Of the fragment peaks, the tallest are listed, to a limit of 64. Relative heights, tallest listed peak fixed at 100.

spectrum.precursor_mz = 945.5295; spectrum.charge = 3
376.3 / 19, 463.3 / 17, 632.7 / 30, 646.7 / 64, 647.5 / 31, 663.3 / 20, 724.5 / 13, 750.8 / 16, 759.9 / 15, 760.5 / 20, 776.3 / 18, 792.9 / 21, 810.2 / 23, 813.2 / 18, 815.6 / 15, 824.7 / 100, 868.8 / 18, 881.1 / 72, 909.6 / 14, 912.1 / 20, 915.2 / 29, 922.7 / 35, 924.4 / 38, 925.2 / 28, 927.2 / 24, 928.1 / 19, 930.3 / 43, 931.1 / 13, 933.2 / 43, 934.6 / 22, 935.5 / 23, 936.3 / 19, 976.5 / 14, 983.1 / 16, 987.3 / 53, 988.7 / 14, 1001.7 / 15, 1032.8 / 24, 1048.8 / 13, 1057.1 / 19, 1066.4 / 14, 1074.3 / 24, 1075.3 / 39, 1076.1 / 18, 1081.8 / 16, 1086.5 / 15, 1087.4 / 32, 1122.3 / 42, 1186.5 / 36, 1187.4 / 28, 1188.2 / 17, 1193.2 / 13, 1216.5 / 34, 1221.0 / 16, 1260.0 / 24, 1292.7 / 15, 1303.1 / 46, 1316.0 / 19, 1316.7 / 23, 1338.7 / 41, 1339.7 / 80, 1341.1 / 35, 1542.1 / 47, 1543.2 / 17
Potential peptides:
  (+229.16)-SSPYGTLK(+229.16)PEEISGPGLAESK(+229.16) - 99%
Mods: a TMT 6/10/11-plex tag on the N-terminus, a TMT 6/10/11-plex tag on K8 and a TMT 6/10/11-plex tag on K21
Calculated monoisotopic mass: 2833.5682 Da
Bonds covered: 15 of 20
Residues the ladder does not order: P3-Y4, G5-K8, P9-E10
What each peak is:
376.3 / 19 <y1>, 463.3 / 17 <y2>, 632.7 / 30 <n/a>, 646.7 / 64 <b8++>, 647.5 / 31 <n/a>, 663.3 / 20 <y4>, 724.5 / 13 <y17+++>, 750.8 / 16 <b10-H2O++>, 759.9 / 15 <b10++>, 760.5 / 20 <n/a>, 776.3 / 18 <y5>, 792.9 / 21 <n/a>, 810.2 / 23 <n/a>, 813.2 / 18 <n/a>, 815.6 / 15 <n/a>, 824.7 / 100 <b11++>, 868.8 / 18 <n/a>, 881.1 / 72 <b12++>, 909.6 / 14 <n/a>, 912.1 / 20 <n/a>, 915.2 / 29 <n/a>, 922.7 / 35 <n/a>, 924.4 / 38 <b13++>, 925.2 / 28 <n/a>, 927.2 / 24 <n/a>, 928.1 / 19 <n/a>, 930.3 / 43 <y7>, 931.1 / 13 <y7 isotope>, 933.2 / 43 <n/a>, 934.6 / 22 <n/a>, 935.5 / 23 <n/a>, 936.3 / 19 <n/a>, 976.5 / 14 <n/a>, 983.1 / 16 <n/a>, 987.3 / 53 <y8>, 988.7 / 14 <n/a>, 1001.7 / 15 <b15++>, 1032.8 / 24 <n/a>, 1048.8 / 13 <n/a>, 1057.1 / 19 <n/a>, 1066.4 / 14 <n/a>, 1074.3 / 24 <y9>, 1075.3 / 39 <n/a>, 1076.1 / 18 <n/a>, 1081.8 / 16 <n/a>, 1086.5 / 15 <b17++ or y17++>, 1087.4 / 32 <n/a>, 1122.3 / 42 <b18++>, 1186.5 / 36 <b19++>, 1187.4 / 28 <n/a>, 1188.2 / 17 <n/a>, 1193.2 / 13 <n/a>, 1216.5 / 34 <y19++>, 1221.0 / 16 <b20-H2O++>, 1260.0 / 24 <y20++>, 1292.7 / 15 <b8>, 1303.1 / 46 <n/a>, 1316.0 / 19 <n/a>, 1316.7 / 23 <y11>, 1338.7 / 41 <n/a>, 1339.7 / 80 <n/a>, 1341.1 / 35 <n/a>, 1542.1 / 47 <n/a>, 1543.2 / 17 <n/a>

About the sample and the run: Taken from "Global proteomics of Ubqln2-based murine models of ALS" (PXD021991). Species listed for the study: Homo sapiens and Mus musculus. Protein digestion was performed with trypsin. Fragmented by CID. Low-resolution MS/MS; allow 0.5 m/z on fragment masses.